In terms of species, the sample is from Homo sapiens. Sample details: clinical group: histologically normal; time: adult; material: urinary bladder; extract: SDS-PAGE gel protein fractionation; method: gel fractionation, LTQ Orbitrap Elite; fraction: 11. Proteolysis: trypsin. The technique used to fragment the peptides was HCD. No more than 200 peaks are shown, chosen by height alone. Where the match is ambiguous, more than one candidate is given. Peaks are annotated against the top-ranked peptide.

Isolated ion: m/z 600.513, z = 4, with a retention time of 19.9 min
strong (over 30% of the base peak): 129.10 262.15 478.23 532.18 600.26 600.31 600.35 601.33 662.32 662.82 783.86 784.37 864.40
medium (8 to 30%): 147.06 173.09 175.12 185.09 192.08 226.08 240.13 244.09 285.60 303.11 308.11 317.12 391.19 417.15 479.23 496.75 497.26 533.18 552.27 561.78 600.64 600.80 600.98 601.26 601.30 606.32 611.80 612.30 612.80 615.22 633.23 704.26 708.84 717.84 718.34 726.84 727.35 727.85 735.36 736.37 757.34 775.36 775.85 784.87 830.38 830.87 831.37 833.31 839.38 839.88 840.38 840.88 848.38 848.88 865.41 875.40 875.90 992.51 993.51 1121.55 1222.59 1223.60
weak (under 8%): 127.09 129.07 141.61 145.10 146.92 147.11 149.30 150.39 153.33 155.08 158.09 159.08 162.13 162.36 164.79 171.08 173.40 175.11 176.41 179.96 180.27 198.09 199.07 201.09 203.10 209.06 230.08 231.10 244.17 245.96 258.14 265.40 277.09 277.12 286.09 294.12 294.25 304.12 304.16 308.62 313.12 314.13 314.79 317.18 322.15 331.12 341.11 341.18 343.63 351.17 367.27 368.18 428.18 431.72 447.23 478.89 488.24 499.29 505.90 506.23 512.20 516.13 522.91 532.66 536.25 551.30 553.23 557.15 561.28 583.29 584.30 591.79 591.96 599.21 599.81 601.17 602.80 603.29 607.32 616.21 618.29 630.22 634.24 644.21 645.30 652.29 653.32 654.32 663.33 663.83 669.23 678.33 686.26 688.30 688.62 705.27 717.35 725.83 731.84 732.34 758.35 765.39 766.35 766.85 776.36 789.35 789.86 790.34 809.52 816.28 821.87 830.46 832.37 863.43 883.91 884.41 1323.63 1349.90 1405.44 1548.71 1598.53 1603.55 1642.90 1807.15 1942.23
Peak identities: 175.12 = y1 +R; 262.15 = y2 +S; 391.19 = y3 +E; 478.23 = y4 +S; 606.32 = y5 +K; 735.36 = y6 +E; 368.18 = y6^2; 864.40 = y7 +E; 992.51 = y8 +K; 496.75 = y8^2; 1121.55 = y9 +E; 561.28 = y9^2; 1222.59 = y10 +T; 611.80 = y10^2; 1323.63 = y11 +T; 662.32 = y11^2; 726.84 = y12^2 +E; 783.86 = y13^2 +N; 522.91 = y13^3; 848.38 = y14^2 +E; 883.91 = y15^2 +A; 303.11 = b2 +(carb)-MQ; 417.15 = b3 +N; 532.18 = b4 +D; 633.23 = b5 +T; 704.26 = b6 +A; 833.31 = b7 +E; 158.09 = y1-NH3; 717.35 = y6-H2O; 718.34 = y6-NH3; 488.24 = y8-NH3^2; 552.27 = y9-H2O^2; 602.80 = y10-H2O^2; 653.32 = y11-H2O^2; 717.84 = y12-H2O^2; 1548.71 = y13-H2O; 775.36 = y13-NH3^2; 839.38 = y14-H2O^2; 839.88 = y14-NH3^2; 875.40 = y15-NH3^2; 286.09 = b2-NH3; 615.22 = b5-H2O; 616.21 = b5-NH3; 686.26 = b6-H2O; 816.28 = b7-NH3; 147.06 = a1; 145.10 = TA-CO internal; 155.08 = TA-H2O internal; 173.09 = TA internal; 175.11 = TT-CO internal; 185.09 = TT-H2O internal; 201.09 = AE internal; 203.10 = TT internal; 226.08 = EN-H2O internal; 230.08 = ND internal; 231.10 = ET internal; 240.13 = EK-H2O internal; 244.09 = EN internal; 258.14 = EK internal; 304.12 = SES internal; 313.12 = NDT-H2O internal; 331.12 = NDT internal; 479.23 = y4 13C; 497.26 = y8^2 13C; 533.18 = b4 13C; 561.78 = y9^2 13C; 603.29 = y10-H2O^2 13C; 607.32 = y5 13C; 612.30 = y10^2 13C; 612.80 = y10^2 13C2; 634.24 = b5 13C; 662.82 = y11^2 13C; 663.33 = y11^2 13C2; 663.83 = y11^2 13C3; 705.27 = b6 13C; 727.35 = y12^2 13C; 727.85 = y12^2 13C2; 736.37 = y6 13C; 775.85 = y13-NH3^2 13C; 776.36 = y13-NH3^2 13C2; 784.37 = y13^2 13C; 784.87 = y13^2 13C2; 840.38 = y14-NH3^2 13C; 840.88 = y14-NH3^2 13C2; 848.88 = y14^2 13C; 865.41 = y7 13C; 875.90 = y15-NH3^2 13C; 884.41 = y15^2 13C; 993.51 = y8 13C; 1223.60 = y10 13C
Peptide matches: {"(carb)-MQNDTAENETTEKEEKSESR": "99%"}
Bonds covered: 18 of 19
Source protein: Caldesmon (CALD1, Q05682)
Location: 137-156
Protein's organism: Homo sapiens